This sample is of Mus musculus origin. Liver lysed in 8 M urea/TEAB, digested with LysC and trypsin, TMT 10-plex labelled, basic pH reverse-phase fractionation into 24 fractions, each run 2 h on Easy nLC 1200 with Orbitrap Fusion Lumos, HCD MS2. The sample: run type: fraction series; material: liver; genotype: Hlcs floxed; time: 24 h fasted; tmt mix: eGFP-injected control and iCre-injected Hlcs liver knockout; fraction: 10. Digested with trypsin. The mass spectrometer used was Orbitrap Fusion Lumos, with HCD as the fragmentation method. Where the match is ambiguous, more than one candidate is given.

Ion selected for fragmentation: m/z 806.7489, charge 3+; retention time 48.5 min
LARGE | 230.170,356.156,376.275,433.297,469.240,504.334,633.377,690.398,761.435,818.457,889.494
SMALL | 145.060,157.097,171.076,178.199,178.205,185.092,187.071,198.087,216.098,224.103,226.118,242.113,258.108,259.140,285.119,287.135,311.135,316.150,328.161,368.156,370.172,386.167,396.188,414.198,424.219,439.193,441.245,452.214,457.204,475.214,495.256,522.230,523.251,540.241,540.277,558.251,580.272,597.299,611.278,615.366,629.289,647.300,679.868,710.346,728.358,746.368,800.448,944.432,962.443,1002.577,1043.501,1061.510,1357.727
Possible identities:
* SGASTATAVTDVPSGNLAGAGEAGK[+229.1629] | 0.99
Elemental formula: C97[13C]4H169N28[15N]O39; Bonds covered: 16 of 24; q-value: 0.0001; Observed mass: 2417.225 Da; Order not fixed by the main ion series: S1-G2, S4-A6, T7-A8, T10-D11, P13-N16
Assignments:
145.060  b2
157.097  int(PS-28)
185.092  int(PS)
187.071  int(GE)
198.087  b3-18
216.098  b3
224.103  int(PSG-18)
230.170  whole tag
242.113  int(PSG)
258.108  int(AGE)
285.119  b4-18
316.150  int(VTD)
356.156  int(PSGN)
376.275  y1
386.167  b5-18
433.297  y2
457.204  b6-18
469.240  int(PSGNL)
475.214  b6
504.334  y3
540.277  int(PSGNLA)
558.251  b7-18
615.366  y4-18
629.289  b8-18
633.377  y4
647.300  b8
690.398  y5
728.358  b9-18
746.368  b9
761.435  y6
800.448  y7-18
818.457  y7
889.494  y8
944.432  b11-18
962.443  b11
1002.577  y9
1043.501  b12-18
1061.510  b12
1357.727  y13